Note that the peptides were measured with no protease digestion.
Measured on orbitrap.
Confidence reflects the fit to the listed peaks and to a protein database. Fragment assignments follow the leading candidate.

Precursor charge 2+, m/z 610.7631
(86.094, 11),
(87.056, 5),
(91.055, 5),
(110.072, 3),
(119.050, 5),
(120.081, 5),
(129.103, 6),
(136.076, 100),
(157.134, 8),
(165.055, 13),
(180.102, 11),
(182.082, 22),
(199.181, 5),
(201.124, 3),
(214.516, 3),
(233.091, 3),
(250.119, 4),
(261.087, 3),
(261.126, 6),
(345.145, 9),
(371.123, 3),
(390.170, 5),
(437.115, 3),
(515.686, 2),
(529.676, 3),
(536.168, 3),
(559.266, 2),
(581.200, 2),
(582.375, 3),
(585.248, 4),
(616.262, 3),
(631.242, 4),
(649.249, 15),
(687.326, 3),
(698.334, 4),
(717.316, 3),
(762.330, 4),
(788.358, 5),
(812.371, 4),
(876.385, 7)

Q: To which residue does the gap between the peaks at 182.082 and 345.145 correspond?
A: The difference is 163.063, which corresponds to tyrosine (Y), residue mass 163.063.

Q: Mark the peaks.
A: {"182.082": "y1", "345.145": "y2", "261.126": "b2", "390.170": "b3", "649.249": "b6", "762.330": "b7", "876.385": "b8", "631.242": "b6-H2O", "698.334": "b7-CH4SO", "86.094": "immonium L/I", "87.056": "immonium N", "136.076": "immonium Y"}

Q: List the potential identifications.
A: {"LM[Oxidation]EGSDLNYY": "99%"}